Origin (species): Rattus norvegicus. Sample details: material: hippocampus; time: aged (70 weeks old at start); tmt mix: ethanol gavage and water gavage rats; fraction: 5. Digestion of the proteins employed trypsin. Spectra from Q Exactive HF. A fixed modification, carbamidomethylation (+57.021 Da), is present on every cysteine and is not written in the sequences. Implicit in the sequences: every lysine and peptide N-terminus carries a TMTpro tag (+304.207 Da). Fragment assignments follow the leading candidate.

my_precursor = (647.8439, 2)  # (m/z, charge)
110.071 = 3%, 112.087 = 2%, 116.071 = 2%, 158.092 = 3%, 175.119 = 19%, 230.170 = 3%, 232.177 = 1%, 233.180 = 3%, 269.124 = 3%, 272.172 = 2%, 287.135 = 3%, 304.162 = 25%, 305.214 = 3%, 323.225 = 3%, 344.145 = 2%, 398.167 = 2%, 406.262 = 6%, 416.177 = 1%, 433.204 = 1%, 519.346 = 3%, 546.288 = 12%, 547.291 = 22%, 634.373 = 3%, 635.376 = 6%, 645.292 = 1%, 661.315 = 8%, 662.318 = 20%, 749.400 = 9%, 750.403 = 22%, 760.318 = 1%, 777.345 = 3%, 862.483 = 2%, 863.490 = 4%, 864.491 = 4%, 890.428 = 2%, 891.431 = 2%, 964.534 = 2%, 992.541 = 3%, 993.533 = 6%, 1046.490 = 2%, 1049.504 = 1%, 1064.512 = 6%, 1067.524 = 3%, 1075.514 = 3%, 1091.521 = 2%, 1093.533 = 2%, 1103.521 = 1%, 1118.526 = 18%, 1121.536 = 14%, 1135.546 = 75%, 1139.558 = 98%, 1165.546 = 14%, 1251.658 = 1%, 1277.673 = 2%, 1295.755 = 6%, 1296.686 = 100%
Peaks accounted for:
* 175.12 = y1
* 304.16 = y2
* 433.20 = y3
* 546.29 = y4
* 661.32 = y5
* 406.26 = b1
* 519.35 = b2
* 634.37 = b3
* 749.40 = b4
* 862.48 = b5
* 158.09 = y1-NH3
* 287.14 = y2-NH3
* 416.18 = y3-NH3
* 112.09 = Imm-R-NH3
* 305.21 = whole tag
Proposed peptide: TIDDLEER, possible, 50%; else TLDDLEER, possible, 50%
The I/L forms fit the peaks equally well.
Measured neutral mass: 1293.673 Da